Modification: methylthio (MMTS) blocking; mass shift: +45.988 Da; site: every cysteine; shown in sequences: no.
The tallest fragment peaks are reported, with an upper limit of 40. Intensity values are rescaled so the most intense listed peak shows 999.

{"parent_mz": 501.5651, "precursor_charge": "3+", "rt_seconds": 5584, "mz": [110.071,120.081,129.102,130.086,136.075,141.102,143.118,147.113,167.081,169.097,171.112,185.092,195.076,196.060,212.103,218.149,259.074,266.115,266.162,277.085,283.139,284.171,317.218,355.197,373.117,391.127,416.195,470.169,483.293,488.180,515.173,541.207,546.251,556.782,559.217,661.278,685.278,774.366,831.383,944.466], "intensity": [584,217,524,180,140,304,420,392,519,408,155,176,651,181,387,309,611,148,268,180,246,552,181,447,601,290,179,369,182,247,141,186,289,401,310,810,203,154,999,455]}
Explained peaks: y1 +K (147.113) | y2 +H (284.171) | y4 +CL (546.251) | y5 +D (661.278) | y6 +I (774.366) | y7 +G (831.383) | y7++ (416.195) | y8 +L (944.466) | y10++ +PA (556.782) | b2 +EM[Oxidation] (277.085) | b3 +N (391.127) | b4 +P (488.180) | b5 +A (559.217) | y1-H2O (129.102) | y1-NH3 (130.086) | y2-H2O (266.162) | b2-H2O (259.074) | b3-H2O (373.117) | b4-H2O (470.169) | b5-H2O (541.207) | internal PA-CO (141.102) | internal LG-CO (143.118) | internal PA (169.097) | internal LG (171.112) | internal NP (212.103) | internal NPA (283.139) | internal DCLH (515.173) | imm. H (110.071)
Peptide matches:
1. EM[Oxidation]NPALGIDCLHK | very strong, 99%
Modifications: oxidation on M2
Formula: C62H103N17O20S3
Precursor error: +0.5 ppm
Share of listed intensity explained: 76%
Bond coverage: 10 of 12
Protein's organism: Homo sapiens
Stretches of unproven order: E1-M2, C10-L11

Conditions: Sample organism: Homo sapiens. Sample details: strain: HEK293T; material: cells (anti-FLAG immunoprecipitate); time: 48 h after transfection. Proteolysis was carried out with trypsin. Acquired on Q Exactive with HCD.